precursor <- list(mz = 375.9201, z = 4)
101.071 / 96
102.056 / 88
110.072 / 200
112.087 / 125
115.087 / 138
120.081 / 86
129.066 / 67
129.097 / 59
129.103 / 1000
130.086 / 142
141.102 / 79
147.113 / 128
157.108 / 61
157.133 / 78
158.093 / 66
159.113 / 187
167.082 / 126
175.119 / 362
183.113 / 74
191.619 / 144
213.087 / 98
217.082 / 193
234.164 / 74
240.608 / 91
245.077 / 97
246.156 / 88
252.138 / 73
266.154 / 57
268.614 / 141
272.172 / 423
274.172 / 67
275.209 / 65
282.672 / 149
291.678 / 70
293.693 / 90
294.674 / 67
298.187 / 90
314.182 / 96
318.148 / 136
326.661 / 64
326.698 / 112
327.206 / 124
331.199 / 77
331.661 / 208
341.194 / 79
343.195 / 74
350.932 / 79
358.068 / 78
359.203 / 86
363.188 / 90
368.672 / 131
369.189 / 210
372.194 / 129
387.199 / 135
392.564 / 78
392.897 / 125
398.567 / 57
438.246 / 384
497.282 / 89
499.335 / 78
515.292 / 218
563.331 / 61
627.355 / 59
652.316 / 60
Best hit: no peptide assigned
Neutral mass: 1499.651 Da

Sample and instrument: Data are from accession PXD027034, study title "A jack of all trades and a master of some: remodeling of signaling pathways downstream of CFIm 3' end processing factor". Source organism: Homo sapiens. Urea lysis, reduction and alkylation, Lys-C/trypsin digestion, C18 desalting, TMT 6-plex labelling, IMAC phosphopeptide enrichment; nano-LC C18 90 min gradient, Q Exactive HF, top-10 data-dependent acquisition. The sample: material: cultured cells (cell line). Run on Q Exactive HF.